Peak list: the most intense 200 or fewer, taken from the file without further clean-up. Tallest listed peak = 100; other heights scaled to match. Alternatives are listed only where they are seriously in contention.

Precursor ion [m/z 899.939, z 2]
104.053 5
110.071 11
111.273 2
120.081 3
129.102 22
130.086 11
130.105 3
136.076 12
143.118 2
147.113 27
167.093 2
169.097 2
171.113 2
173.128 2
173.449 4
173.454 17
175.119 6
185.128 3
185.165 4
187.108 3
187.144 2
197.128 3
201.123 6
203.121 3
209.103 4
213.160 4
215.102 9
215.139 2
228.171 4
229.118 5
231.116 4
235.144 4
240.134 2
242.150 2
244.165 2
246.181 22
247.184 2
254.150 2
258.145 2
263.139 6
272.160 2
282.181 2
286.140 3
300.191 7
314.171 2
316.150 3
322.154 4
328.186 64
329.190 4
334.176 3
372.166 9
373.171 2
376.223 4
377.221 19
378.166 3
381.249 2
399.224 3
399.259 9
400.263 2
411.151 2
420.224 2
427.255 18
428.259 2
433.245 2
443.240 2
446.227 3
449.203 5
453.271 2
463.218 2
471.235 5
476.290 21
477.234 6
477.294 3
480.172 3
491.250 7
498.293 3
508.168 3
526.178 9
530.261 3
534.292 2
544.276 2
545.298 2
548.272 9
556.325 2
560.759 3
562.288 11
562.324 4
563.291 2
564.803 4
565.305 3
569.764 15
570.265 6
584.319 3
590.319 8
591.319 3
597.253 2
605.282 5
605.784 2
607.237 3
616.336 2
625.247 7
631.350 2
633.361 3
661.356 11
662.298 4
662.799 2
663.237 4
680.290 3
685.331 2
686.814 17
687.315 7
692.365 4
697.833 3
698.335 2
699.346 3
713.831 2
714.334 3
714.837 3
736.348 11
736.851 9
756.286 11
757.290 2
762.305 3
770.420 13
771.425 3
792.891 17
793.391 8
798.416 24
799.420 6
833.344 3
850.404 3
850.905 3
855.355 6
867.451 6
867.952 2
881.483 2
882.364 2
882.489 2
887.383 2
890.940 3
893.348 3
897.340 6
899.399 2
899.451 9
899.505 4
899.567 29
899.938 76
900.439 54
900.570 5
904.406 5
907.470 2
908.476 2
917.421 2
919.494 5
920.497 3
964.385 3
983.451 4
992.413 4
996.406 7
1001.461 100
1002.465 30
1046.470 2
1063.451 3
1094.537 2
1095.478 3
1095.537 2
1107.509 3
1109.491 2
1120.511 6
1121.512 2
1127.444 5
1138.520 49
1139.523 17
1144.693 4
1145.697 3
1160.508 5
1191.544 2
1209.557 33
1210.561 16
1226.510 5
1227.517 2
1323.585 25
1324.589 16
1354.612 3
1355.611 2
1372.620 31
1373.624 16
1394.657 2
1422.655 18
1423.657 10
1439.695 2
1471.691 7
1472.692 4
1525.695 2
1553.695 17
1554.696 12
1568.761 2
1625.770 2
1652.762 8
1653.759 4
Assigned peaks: imm M 104.05; imm H 110.07; y1-H2O+ 129.10; y1-NH3+ 130.09; y1-H2O+ M+1 130.11; imm Y 136.08; y1+ 147.11; int(IV-CO) 185.17; a2+ 187.11; int(DI-CO) 201.12; int(VM-CO) 203.12; int(AH) 209.10; int(IV) 213.16; b2+ 215.10; y2-H2O+ 228.17; int(DI) 229.12; int(VM) 231.12; int(VY-CO) 235.14; y2+ 246.18; y2+ M+1 247.18; int(VY) 263.14; a3+ 300.19; int(TDV) 316.15; b3+ 328.19; b3+ M+1 329.19; int(VYA) 334.18; int(YAH) 372.17; int(YAH) M+1 373.17; int(IVY) 376.22; y3+ 377.22; a4+ 399.26; a4+ M+1 400.26; int(PN[Ammonia-loss]DT) 411.15; b4+ 427.26; b4+ M+1 428.26; int(VYAH) 471.24; y4+ 476.29; y4+ M+1 477.29; int(DIVY) 491.25; int(PN[Ammonia-loss]DTD) 526.18; y10-H2O++ 560.76; a5+ 562.32; y10++ 569.76; y10++ M+1 570.27; b5+ 590.32; b5+ M+1 591.32; y11++ 605.28; y11++ M+1 605.78; int(PN[Ammonia-loss]DTDV) 625.25; a6+ 633.36; b6+ 661.36; b12++ 662.30; b12++ M+1 662.80; y12++ 686.81; y12++ M+1 687.32; y6+ 692.37; y13++ 736.35; y13++ M+1 736.85; a7+ 770.42; a7+ M+1 771.43; y14++ 792.89; y14++ M+1 793.39; b7+ 798.42; b7+ M+1 799.42; y15++ 850.40; y15++ M+1 850.91; y8-NH3+ 887.38; prec-H2O++ 890.94; prec++ 899.94; prec++ M+1 900.44; y8+ 904.41; y9-H2O+ 983.45; y9+ 1001.46; y9+ M+1 1002.47; b10+ 1107.51; y10-H2O+ 1120.51; y10-H2O+ M+1 1121.51; y10+ 1138.52; y10+ M+1 1139.52; y11+ 1209.56; y11+ M+1 1210.56; b12+ 1323.59; b12+ M+1 1324.59; y12-H2O+ 1354.61; y12-H2O+ M+1 1355.61; y12+ 1372.62; y12+ M+1 1373.62; a13+ 1394.66; b13+ 1422.66; b13+ M+1 1423.66; y13+ 1471.69; y13+ M+1 1472.69; a14+ 1525.70; b14+ 1553.70; b14+ M+1 1554.70; b15+ 1652.76; b15+ M+1 1653.76
Candidates:
1) VDIVYAHPN[Ammonia-loss]DTDVMVK, probability 75%

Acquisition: Species in the dataset: Sulfurospirillum multivorans and Sulfurospirillum cavolei NBRC 109482. Proteolytic enzyme: trypsin. Fragment spectra were generated by HCD and measured on Orbitrap Fusion.